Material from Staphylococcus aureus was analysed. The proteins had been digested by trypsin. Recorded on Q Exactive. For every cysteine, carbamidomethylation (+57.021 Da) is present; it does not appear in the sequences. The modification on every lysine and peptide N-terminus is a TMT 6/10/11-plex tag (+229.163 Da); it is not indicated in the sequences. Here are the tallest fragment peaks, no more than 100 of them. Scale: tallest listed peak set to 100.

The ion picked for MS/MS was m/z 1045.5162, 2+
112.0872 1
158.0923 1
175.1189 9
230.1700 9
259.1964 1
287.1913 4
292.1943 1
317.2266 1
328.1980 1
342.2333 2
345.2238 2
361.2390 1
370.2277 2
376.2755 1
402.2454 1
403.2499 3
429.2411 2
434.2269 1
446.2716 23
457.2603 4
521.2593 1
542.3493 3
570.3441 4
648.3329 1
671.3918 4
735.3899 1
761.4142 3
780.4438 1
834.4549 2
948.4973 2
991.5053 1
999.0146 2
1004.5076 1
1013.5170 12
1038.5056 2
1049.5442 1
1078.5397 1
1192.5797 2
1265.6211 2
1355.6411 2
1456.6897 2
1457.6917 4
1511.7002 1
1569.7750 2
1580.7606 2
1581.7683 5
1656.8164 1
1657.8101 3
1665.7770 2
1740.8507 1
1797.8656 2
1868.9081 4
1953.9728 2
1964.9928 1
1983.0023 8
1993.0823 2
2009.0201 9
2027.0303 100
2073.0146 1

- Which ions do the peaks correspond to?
  112.0872: immonium R-NH3 | 158.0923: y1-NH3 | 175.1189: y1 | 230.1700: tag ion | 259.1964: a1 | 287.1913: b1 | 328.1980: y3-NH3 | 345.2238: y3 | 370.2277: b2-CH4SO | 429.2411: y4-NH3 | 434.2269: b2 | 446.2716: y4 | 457.2603: b3-CH4SO | 521.2593: b3 | 570.3441: b4-CH4SO | 648.3329: y6 | 671.3918: b5-CH4SO | 735.3899: b5 | 761.4142: y7 | 834.4549: b6-CH4SO | 948.4973: b7-CH4SO | 1013.5170: precursor-CH4SO 2+ | 1049.5442: b8-CH4SO | 1078.5397: y10 | 1192.5797: y11 | 1265.6211: b10-CH4SO | 1355.6411: y12 | 1456.6897: y13 | 1569.7750: y14 | 1580.7606: b13-CH4SO | 1656.8164: y15

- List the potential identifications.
  GM[Oxidation]SLTYNTSELSDTGLR (prob. 0.99)